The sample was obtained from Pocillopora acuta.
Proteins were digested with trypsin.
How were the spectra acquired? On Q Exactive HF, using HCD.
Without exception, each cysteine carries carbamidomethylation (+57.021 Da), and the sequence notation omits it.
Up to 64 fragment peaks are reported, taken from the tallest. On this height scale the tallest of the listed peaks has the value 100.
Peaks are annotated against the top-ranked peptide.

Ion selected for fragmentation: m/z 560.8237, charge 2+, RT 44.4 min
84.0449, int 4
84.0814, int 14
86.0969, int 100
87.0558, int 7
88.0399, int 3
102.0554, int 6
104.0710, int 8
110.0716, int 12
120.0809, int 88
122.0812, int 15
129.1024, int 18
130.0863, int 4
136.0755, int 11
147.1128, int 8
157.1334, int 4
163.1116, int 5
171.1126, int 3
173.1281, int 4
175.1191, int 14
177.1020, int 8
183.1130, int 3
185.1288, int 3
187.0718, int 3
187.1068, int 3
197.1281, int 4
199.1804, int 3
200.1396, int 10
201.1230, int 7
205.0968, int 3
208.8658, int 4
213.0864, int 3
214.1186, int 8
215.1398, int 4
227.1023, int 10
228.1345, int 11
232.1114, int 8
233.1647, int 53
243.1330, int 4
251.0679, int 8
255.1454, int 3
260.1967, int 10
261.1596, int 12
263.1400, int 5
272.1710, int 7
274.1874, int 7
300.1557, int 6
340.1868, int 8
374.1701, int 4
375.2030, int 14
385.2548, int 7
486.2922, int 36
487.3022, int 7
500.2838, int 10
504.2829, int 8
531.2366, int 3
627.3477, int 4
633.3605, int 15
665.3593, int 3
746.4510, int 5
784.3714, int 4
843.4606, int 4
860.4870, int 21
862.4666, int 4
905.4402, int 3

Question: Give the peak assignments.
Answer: 147.1128: y1+, 260.1967: y2+, 486.2922: y4+, 633.3605: y5+, 746.4510: y6+, 860.4870: y7+, 261.1596: b2+, 375.2030: b3+, 129.1024: y1-H2O+, 130.0863: y1-NH3+, 843.4606: y7-NH3+, 233.1647: a2+, 200.1396: internal-IN-CO, 215.1398: internal-EI-CO, 227.1023: internal-PE, 228.1345: internal-IN, 243.1330: internal-EI, 340.1868: internal-PEI, 374.1701: internal-FPE, 84.0449: E-H2O immonium, 84.0814: K-NH3 immonium, 86.0969: L/I immonium, 87.0558: N immonium, 102.0554: E immonium, 120.0809: F immonium

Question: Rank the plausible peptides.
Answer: FINLFPEIK
ID confidence: confident
Runners-up: none in contention

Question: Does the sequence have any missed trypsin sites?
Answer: No site was missed.

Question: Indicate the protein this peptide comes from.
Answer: AP-2 complex subunit alpha (pdam_00005105, A0A3M6TN66, Pocillopora damicornis), residues 460 to 468 (shared; other genes: 1).